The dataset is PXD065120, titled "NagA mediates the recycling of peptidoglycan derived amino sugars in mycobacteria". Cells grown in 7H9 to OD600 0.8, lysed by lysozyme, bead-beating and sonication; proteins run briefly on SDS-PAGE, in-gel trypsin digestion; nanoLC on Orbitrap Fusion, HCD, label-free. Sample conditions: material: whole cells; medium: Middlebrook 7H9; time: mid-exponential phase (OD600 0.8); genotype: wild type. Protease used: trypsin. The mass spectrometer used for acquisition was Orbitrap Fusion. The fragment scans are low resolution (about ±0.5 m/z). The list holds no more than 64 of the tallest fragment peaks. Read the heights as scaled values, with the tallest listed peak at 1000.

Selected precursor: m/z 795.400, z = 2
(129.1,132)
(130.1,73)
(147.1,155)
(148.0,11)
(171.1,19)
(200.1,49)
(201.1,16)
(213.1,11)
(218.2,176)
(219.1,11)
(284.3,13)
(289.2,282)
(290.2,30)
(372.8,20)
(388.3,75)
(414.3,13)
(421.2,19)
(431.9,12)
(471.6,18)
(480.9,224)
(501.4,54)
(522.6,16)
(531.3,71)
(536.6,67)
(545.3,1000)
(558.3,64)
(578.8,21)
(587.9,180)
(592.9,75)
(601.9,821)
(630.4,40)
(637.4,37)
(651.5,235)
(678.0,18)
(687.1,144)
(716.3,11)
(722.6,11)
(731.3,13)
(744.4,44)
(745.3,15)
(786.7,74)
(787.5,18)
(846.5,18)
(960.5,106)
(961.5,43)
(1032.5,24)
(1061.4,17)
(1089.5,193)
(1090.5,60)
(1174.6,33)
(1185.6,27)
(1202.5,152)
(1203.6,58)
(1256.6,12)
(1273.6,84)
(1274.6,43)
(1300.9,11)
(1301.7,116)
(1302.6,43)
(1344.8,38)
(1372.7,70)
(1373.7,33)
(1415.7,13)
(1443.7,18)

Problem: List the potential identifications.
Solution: RTYHGETDELVAAK - 0.99

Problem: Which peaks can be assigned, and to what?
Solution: a1 or y1-H2O 129.1; y1 147.1; y2-H2O 200.1; y2 218.2; y3 289.2; y4 388.3; b8++ 480.9; y5 501.4; b9++ 545.3; b4 558.3; b10++ 601.9; y6 630.4; b11++ 651.5; b12++ 687.1; b6 744.4; b6 iso1 745.3; b8 960.5; b8 iso1 961.5; y10 1032.5; b9 1089.5; b9 iso1 1090.5; a10 1174.6; b10-NH3 1185.6; b10 1202.5; b10 iso1 1203.6; a11 1273.6; b11 1301.7; b11 iso1 1302.6; b12 1372.7; b12 iso1 1373.7; b13 1443.7

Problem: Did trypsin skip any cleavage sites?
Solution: Yes, 1; the enzyme did not cut after R1.

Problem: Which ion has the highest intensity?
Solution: m/z 545.3 is identified as b9++, representing the first 9 residues (RTYHGETDE), charge 2+.

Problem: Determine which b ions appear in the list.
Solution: b4, b6, b8, b9, b10, b11, b12 and b13.